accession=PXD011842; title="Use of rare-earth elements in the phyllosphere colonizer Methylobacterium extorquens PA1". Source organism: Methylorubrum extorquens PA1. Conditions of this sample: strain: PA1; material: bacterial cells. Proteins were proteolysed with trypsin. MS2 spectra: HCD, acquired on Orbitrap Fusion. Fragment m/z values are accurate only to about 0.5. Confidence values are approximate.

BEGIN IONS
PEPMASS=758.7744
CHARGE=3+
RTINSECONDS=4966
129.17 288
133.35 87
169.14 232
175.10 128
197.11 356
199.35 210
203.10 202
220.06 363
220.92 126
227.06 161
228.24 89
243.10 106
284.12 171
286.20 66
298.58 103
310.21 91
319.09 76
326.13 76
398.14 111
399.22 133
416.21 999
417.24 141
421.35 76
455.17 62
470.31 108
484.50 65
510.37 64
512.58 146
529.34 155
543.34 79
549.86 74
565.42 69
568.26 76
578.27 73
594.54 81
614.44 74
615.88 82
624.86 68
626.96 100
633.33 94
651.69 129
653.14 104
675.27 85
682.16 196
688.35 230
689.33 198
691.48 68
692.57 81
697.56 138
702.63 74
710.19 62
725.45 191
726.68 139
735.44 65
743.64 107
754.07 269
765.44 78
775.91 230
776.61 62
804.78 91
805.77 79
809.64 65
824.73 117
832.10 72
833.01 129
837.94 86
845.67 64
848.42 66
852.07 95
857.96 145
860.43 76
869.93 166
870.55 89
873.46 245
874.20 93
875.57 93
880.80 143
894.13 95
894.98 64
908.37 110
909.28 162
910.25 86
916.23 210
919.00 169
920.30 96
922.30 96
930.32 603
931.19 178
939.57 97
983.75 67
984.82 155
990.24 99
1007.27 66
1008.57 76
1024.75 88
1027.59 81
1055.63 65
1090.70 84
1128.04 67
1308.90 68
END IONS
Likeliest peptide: [Carbamyl]-AKPKIEAILKEEGVPVLPVSN (0.55); alternatively AK[Carbamyl]PKIEAILKEEGVPVLPVSN (0.15); alternatively anything else (0.30)
The doubt is over which residue is modified.
Annotation for the first candidate: 416.21 = y(4), 930.32 = b(17)²⁺, 220.06 = y(2), 873.46 = b(16)²⁺, 775.91 = b(14)²⁺, 203.10 = y(2)-NH3, 725.45 = y(7), 529.34 = y(5), 417.24 = y(4) 13C, 697.56 = b(12)²⁺, 399.22 = y(4)-NH3, 398.14 = y(4)-H2O, 243.10 = b(2), 633.33 = b(11)²⁺, 568.26 = b(10)²⁺, 319.09 = y(3)